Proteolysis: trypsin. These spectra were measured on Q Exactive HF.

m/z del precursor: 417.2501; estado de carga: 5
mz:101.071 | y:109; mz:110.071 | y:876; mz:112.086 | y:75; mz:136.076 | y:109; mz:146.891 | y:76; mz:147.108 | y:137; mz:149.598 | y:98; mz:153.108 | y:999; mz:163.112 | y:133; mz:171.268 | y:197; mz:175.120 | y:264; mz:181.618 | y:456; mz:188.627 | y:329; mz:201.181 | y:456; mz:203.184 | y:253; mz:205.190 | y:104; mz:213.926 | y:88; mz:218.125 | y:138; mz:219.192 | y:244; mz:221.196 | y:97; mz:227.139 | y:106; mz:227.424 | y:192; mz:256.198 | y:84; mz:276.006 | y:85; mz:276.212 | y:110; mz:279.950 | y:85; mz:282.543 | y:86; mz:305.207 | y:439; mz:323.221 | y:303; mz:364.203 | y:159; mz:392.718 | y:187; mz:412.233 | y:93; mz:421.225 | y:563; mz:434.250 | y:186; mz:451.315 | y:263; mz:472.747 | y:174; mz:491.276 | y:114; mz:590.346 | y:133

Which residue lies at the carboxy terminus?
K = lysine.

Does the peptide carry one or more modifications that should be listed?
Yes, list an iTRAQ 8-plex tag on the N-terminus, an iTRAQ 8-plex tag on K10 and an iTRAQ 8-plex tag on K11.

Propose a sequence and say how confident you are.
[+304.2054]-EGVHGGMINK[+304.2054]K[+304.2054] 0.99

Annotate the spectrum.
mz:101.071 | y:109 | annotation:?; mz:110.071 | y:876 | annotation:imm. H; mz:112.086 | y:75 | annotation:?; mz:136.076 | y:109 | annotation:?; mz:146.891 | y:76 | annotation:?; mz:147.108 | y:137 | annotation:?; mz:149.598 | y:98 | annotation:?; mz:153.108 | y:999 | annotation:?; mz:163.112 | y:133 | annotation:?; mz:171.268 | y:197 | annotation:?; mz:175.120 | y:264 | annotation:?; mz:181.618 | y:456 | annotation:?; mz:188.627 | y:329 | annotation:?; mz:201.181 | y:456 | annotation:?; mz:203.184 | y:253 | annotation:?; mz:205.190 | y:104 | annotation:?; mz:213.926 | y:88 | annotation:?; mz:218.125 | y:138 | annotation:?; mz:219.192 | y:244 | annotation:?; mz:221.196 | y:97 | annotation:?; mz:227.139 | y:106 | annotation:?; mz:227.424 | y:192 | annotation:?; mz:256.198 | y:84 | annotation:?; mz:276.006 | y:85 | annotation:?; mz:276.212 | y:110 | annotation:?; mz:279.950 | y:85 | annotation:?; mz:282.543 | y:86 | annotation:?; mz:305.207 | y:439 | annotation:?; mz:323.221 | y:303 | annotation:?; mz:364.203 | y:159 | annotation:b4++; mz:392.718 | y:187 | annotation:b5++; mz:412.233 | y:93 | annotation:?; mz:421.225 | y:563 | annotation:b6++; mz:434.250 | y:186 | annotation:b1+; mz:451.315 | y:263 | annotation:y1+; mz:472.747 | y:174 | annotation:?; mz:491.276 | y:114 | annotation:b2+; mz:590.346 | y:133 | annotation:b3+

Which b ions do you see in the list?
b1, b2, b3, b4, b5 and b6.

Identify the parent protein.
Profilin (PFN1, A0A452G587), residues 117 to 127 (not unique: other genes encoding it, 1).